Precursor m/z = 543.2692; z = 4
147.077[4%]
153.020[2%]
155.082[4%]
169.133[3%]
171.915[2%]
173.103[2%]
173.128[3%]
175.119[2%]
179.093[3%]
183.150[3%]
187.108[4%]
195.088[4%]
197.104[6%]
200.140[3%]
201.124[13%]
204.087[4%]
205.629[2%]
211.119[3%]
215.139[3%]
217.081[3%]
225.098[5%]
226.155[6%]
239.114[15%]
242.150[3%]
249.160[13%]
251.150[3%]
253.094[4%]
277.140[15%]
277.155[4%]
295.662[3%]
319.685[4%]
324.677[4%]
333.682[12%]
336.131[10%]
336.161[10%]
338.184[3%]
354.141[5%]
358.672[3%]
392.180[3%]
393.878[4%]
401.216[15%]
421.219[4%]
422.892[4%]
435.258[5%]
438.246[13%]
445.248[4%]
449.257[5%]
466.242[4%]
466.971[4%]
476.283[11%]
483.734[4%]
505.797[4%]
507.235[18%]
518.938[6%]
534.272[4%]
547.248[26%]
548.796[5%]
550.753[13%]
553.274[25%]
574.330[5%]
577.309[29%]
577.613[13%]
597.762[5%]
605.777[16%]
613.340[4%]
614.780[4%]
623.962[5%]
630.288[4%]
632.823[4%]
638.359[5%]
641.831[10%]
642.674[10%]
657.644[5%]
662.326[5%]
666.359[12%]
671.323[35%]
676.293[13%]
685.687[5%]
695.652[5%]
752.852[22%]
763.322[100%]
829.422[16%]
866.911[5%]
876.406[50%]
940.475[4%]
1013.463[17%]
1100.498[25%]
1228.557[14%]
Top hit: AKTHDLYIQSHISENREE 99%
PTMs: none | Monoisotopic mass: 2169.0451 Da | Explained intensity: 70% | Protein's organism: Mus musculus | Observed mass: 2169.048 Da | Order taken from the database: A1-K2, N15-E18
Ion assignments: 547.248 = y4+ | 676.293 = y5+ | 763.322 = y6+ | 876.406 = y7+ | 1013.463 = y8+ | 507.235 = y8++ | 1100.498 = y9+ | 550.753 = y9++ | 1228.557 = y10+ | 614.780 = y10++ | 671.323 = y11++ | 752.852 = y12++ | 866.911 = y14++ | 623.962 = y15+++ | 657.644 = y16+++ | 200.140 = b2+ | 438.246 = b4+ | 553.274 = b5+ | 277.140 = b5++ | 666.359 = b6+ | 333.682 = b6++ | 829.422 = b7+ | 605.777 = y10-H2O++ | 421.219 = b4-NH3+ | 324.677 = b6-H2O++ | 638.359 = a6+ | 173.128 = int. IS-CO | 197.104 = int. SH-CO | 201.124 = int. IS | 211.119 = int. TH-CO | 217.081 = int. SE | 225.098 = int. SH | 239.114 = int. TH | 242.150 = int. IQ | 249.160 = int. LY-CO | 251.150 = int. HI | 253.094 = int. HD | 277.155 = int. LY | 336.131 = int. THD-H2O | 338.184 = int. SHI | 354.141 = int. THD | 392.180 = int. DLY | 466.242 = int. IQSH

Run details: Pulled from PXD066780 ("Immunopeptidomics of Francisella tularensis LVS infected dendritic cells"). These are peptides measured without any protease digest. Spectra from Q Exactive.